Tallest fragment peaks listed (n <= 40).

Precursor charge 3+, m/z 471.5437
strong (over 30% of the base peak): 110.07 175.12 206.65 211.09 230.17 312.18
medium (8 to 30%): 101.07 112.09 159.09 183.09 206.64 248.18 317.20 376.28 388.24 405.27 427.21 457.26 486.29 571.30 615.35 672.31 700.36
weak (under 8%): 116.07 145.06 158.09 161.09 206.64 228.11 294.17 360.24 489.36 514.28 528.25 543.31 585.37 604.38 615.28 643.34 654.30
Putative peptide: [+229.1629]-SAS[+79.9663]WGSTDHR (almost certain)
Modified residues: a TMT 6/10/11-plex tag on the N-terminus and phosphorylation on S3 | Monoisotopic mass: 1411.6084 Da | Mass error: +0.6 ppm | Precursor neutral mass: 1411.609 Da
Peak annotations: 110.07 -> Imm-H; 112.09 -> Imm-R-NH3; 145.06 -> GS internal; 158.09 -> y1-NH3; 159.09 -> Imm-W; 175.12 -> y1; 230.17 -> cleaved tag; 294.17 -> y2-H2O; 312.18 -> y2; 317.20 -> b1; 360.24 -> a2; 388.24 -> b2; 427.21 -> y3; 457.26 -> b3-H3PO4; 528.25 -> y4; 615.28 -> y5; 643.34 -> b4-H3PO4; 654.30 -> y6-H2O; 672.31 -> y6; 700.36 -> b5-H3PO4

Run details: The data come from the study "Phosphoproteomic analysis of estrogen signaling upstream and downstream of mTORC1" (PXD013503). Sample from Homo sapiens. Sample details: strain: MCF-7; material: cells; mixed conditions: estrogen; estrogen plus rapamycin. The data come from Q Exactive.